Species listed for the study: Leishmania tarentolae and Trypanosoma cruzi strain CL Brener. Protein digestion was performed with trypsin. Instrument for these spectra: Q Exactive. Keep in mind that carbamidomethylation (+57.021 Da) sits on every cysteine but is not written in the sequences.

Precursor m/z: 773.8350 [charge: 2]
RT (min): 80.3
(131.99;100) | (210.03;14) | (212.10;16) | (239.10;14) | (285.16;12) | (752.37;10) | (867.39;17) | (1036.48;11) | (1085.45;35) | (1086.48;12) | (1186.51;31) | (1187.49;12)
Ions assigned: [(1085.45, "y9"), (1186.51, "y10"), (867.39, "y7"), (212.10, "b3-H2O"), (752.37, "y6")]
Rank 1: ATGMTSMDNYVNSR
Estimated confidence: probable
Competing matches: none in contention
Modified residues: none | Molecular formula: C61H99N19O24S2 | Calculated monoisotopic mass: 1545.6552 Da | Matched intensity: 38% | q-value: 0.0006